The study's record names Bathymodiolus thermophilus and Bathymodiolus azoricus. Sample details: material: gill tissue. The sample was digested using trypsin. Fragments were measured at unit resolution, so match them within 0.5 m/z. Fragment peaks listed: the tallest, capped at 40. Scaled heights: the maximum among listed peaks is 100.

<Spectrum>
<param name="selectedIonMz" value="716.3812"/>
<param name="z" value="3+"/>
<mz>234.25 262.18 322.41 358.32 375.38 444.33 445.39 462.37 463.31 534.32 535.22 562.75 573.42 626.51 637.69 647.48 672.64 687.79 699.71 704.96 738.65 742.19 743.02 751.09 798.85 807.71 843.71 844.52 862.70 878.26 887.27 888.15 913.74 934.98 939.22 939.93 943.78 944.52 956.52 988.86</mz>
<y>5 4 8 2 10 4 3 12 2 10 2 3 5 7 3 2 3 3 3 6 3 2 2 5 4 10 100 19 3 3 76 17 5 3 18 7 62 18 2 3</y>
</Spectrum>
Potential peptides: {"NFLSPITTKPWGSAIPDFR": 0.99}
Calculated mass: 2146.1211 Da; Intensity explained: 73%; Bonds covered: 10 of 18; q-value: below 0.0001; Precursor neutral mass: 2146.122 Da; Order taken from the database: N1-F2, P5-I6, P10-W11, G12-A14, P16-D17, F18-R19
Peaks accounted for: 322.41 y2; 534.32 y4; 647.48 y5; 862.70 y8; 573.42 y10++; 637.69 y11++; 738.65 y13++; 843.71 y15++; 887.27 y16++; 943.78 y17++; 262.18 b2; 375.38 b3; 462.37 b4; 751.09 b14++; 807.71 b15++; 913.74 b17++; 358.32 b3-NH3; 444.33 b4-H2O; 234.25 a2; 463.31 b4 M+1; 535.22 y4 M+1